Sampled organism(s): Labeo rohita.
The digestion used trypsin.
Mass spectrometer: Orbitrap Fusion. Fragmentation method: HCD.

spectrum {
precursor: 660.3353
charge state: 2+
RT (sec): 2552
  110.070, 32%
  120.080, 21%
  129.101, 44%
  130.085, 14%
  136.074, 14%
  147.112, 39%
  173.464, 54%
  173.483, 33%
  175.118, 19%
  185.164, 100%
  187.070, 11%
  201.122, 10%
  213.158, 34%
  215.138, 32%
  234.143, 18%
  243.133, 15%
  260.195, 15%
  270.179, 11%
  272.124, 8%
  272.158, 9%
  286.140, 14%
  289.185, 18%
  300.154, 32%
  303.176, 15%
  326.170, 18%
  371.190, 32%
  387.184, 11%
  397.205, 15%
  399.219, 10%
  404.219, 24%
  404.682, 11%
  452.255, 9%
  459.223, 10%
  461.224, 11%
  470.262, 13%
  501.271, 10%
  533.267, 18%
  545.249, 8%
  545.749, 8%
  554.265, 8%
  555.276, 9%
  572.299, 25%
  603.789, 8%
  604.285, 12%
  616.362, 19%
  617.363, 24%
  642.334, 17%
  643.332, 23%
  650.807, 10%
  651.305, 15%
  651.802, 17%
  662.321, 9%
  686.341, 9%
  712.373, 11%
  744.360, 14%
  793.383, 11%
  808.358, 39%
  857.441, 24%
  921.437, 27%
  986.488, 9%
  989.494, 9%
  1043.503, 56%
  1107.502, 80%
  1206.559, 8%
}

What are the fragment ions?
175.118 [y1 +R]; 303.176 [y3 +GA]; 404.219 [y4 +T]; 533.267 [y5 +E]; 808.358 [y7 +M[+15.9949]Q]; 404.682 [y7^2]; 921.437 [y8 +L]; 461.224 [y8^2]; 1107.502 [y10 +GE]; 1206.559 [y11 +V]; 603.789 [y11^2]; 213.158 [b2 +LV]; 270.179 [b3 +G]; 399.219 [b4 +E]; 744.360 [y7-CH4SO]; 857.441 [y8-CH4SO]; 986.488 [y9-CH4SO]; 1043.503 [y10-CH4SO]; 545.249 [y10-H2O^2]; 545.749 [y10-NH3^2]; 185.164 [a2]; 286.140 [VGE internal]; 300.154 [GEL internal]

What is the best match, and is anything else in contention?
LVGELM[+15.9949]QETGAR
Reliability: 99%